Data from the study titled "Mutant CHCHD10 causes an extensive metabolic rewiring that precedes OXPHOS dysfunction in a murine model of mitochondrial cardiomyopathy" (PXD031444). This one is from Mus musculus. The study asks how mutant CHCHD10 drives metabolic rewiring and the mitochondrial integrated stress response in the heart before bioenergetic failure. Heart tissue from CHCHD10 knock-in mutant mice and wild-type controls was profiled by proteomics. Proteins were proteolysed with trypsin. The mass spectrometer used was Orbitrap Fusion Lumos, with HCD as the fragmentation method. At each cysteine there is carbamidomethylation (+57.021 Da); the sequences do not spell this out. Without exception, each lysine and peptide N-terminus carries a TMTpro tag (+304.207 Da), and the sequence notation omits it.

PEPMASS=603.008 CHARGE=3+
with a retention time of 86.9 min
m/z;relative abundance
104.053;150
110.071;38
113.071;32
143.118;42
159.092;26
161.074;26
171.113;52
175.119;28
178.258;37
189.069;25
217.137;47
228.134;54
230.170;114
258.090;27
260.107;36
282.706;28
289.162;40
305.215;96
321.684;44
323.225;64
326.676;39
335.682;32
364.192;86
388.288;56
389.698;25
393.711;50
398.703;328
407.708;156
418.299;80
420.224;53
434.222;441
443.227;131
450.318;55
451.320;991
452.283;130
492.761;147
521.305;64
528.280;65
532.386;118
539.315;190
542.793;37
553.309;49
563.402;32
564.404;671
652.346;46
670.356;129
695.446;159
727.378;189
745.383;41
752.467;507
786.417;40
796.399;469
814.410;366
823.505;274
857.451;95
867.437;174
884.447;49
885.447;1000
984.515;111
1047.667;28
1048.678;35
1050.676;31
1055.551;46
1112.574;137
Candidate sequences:
* FSMGSAVAGMLK, 99%
Formula: C68[13C]14H137N15[15N]4O21S2
Explained intensity: 70%
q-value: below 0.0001
Source protein: Complex I assembly factor ACAD9, mitochondrial (Acad9, Q8JZN5)
Protein positions: 309-320
Precursor neutral mass: 1806.002 Da
Peaks accounted for:
imm. M 104.053
internal AV-CO 143.118
internal MG-CO 161.074
internal AV 171.113
internal MG 189.069
internal VAG 228.134
internal AGM 260.107
y2^2 282.706
tag ion 305.215
y1 451.320
b1 452.283
b2-H2O 521.305
b2 539.315
y2 564.404
b3-H2O 652.346
b3 670.356
y3 695.446
b4 727.378
y4 752.467
a5 786.417
b5-H2O 796.399
b5 814.410
y5 823.505
a6 857.451
b6-H2O 867.437
b6 885.447
b7 984.515
b8 1055.551
b9 1112.574